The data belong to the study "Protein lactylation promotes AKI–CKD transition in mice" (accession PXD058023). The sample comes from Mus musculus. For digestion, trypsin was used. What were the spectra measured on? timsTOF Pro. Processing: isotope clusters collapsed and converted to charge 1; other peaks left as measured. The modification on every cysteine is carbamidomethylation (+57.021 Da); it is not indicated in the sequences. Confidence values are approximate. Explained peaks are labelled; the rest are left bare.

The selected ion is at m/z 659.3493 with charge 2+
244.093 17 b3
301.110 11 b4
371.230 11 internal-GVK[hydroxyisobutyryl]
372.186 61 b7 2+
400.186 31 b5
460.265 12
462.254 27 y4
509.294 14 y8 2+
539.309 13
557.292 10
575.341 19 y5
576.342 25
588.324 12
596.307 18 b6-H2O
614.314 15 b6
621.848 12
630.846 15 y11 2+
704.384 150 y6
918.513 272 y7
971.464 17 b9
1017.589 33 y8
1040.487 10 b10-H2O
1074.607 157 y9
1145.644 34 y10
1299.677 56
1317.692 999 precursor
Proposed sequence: GDAGVK[hydroxyisobutyryl]ELDSLK 0.90
Modifications: hydroxyisobutyrylation on K6
Chemical formula: C56H96N14O22
Calculated monoisotopic mass: 1316.6824 Da
Precursor mass error: +1.3 ppm
Intensity explained: 93%
Cleavages seen: 9 of 11
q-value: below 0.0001
Protein's organism: Mus musculus
Measured neutral mass: 1316.684 Da
Order not shown by the fragments: S10-K12